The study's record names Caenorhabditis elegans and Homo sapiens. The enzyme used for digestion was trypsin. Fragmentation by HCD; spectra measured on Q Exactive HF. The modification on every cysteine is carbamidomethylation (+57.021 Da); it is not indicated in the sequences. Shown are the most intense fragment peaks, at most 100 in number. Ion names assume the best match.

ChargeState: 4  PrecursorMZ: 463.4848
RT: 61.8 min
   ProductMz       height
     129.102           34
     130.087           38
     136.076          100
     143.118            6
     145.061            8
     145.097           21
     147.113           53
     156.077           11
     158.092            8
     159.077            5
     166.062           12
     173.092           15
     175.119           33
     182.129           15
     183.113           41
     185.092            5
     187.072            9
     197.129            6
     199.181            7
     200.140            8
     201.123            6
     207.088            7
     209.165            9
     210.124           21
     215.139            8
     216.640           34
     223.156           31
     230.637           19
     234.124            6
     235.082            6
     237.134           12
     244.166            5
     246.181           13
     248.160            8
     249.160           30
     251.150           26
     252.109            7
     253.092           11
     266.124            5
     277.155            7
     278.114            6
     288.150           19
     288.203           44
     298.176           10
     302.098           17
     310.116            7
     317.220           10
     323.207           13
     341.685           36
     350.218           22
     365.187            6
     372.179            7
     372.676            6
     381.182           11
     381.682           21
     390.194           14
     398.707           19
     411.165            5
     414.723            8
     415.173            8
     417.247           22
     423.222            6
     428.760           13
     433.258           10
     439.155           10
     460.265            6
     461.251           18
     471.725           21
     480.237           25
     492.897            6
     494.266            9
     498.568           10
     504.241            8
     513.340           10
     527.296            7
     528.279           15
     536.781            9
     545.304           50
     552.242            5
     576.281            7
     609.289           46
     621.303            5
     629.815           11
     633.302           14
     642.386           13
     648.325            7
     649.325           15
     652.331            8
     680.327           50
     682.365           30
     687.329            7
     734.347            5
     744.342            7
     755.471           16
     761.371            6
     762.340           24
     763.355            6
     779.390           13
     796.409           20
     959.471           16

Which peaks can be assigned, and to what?
y1+	175.12
y2+	288.20
y3+	417.25
y4+	545.30
y5+	682.37
y5++	341.69
y6+	796.41
y6++	398.71
y7+	959.47
y7++	480.24
y8++	536.78
y10++	629.82
y11++	687.33
y12+++	504.24
y1-NH3+	158.09
y4-H2O+	527.30
y4-NH3+	528.28
y6-NH3+	779.39
y7-NH3++	471.73
y10-NH3++	621.30
b2-H2O+	210.12
b3-H2O+	323.21
b4-H2O+	460.27
b4-NH3+	461.25
b4-H2O++	230.64
b5-NH3+	576.28
b5-H2O++	288.15
b6-NH3+	633.30
b7-NH3+	762.34
b7-H2O++	381.18
a2+	200.14
GE-CO internal	159.08
GE internal	187.07
IH-CO internal	223.16
IY-CO internal	249.16
IH internal	251.15
NH internal	252.11
HN[+0.9840] internal	253.09
HQ internal	266.12
IY internal	277.16
YN internal	278.11
N[+0.9840]GE internal	302.10
HN[+0.9840]G internal	310.12
VIH internal	350.22
YNH internal	415.17
HN[+0.9840]GE internal	439.16
Y immonium	136.08

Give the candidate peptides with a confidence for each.
QVIHN[+0.9840]GEIYNHQELR
Confidence: 99%

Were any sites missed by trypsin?
Missed sites: 0.

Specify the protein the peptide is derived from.
Asparagine synthetase [glutamine-hydrolyzing] (asns-2, Q21463, Caenorhabditis elegans), residues 74 to 88.

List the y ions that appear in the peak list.
y1, y2, y3, y4, y5, y6, y7, y8, y10, y11 and y12.